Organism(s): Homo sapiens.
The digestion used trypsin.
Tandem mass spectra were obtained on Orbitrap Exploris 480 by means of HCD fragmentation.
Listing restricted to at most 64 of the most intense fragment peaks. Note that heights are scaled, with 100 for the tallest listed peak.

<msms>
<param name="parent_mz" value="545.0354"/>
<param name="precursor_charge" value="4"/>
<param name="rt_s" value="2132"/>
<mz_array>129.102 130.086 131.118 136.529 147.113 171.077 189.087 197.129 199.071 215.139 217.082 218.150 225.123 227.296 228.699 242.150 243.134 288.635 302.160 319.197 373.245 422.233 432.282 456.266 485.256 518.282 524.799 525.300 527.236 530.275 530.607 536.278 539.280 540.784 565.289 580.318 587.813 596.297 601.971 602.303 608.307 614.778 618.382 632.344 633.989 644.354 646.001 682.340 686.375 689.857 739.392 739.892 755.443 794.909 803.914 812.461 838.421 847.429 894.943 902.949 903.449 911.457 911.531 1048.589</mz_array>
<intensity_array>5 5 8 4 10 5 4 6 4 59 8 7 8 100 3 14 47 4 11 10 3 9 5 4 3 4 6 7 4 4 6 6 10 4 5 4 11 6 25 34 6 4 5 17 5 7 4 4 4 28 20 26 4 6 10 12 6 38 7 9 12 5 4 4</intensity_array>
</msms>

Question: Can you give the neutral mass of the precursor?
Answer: 2176.112 Da; that is (m/z − 1.00728) times 4.

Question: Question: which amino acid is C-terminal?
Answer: Lysine, written K.

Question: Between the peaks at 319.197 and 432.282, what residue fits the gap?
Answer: The step is 113.085; leucine or isoleucine (L/I) has residue mass 113.084 and matches it.

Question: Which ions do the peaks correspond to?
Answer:
y1 +K 147.113
y2 +A 218.150
y3 +T 319.197
y4 +L 432.282
y6 +SV 618.382
y7 +H 755.443
y8 +G 812.461
y9 +V 911.531
y9(2+) 456.266
y10 +H 1048.589
y10(2+) 524.799
y12(2+) +SQ 632.344
y13(2+) +D 689.857
y14(2+) +V 739.392
y15(2+) +Q[Deamidated] 803.914
y15(3+) 536.278
y16(2+) +S 847.429
y16(3+) 565.289
y17(2+) +Q 911.457
b2 +LE 243.134
y1-H2O 129.102
y1-NH3 130.086
y11-NH3(2+) 580.318
y15-H2O(2+) 794.909
y16-H2O(2+) 838.421
y17-NH3(2+) 902.949
b2-H2O 225.123
b6-H2O 682.340
a2 215.139
prec-NH3(4+) 540.784
int. SQ[Deamidated]-CO 189.087
int. SQ[Deamidated]-H2O 199.071
int. SQ[Deamidated] 217.082
int. IQ 242.150
y10(2+)+i 525.300
y14(2+)+i 739.892
y17-NH3(2+)+i 903.449

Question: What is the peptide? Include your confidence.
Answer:
* LEIQSQ[Deamidated]VDSQHVGHSVLTAK, 95%

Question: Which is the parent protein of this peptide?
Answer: Apolipoprotein B-100 (APOB, P04114), residues 2986 to 3005.

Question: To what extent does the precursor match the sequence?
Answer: Since the calculated m/z is 545.0354, the error works out to 0.0 ppm.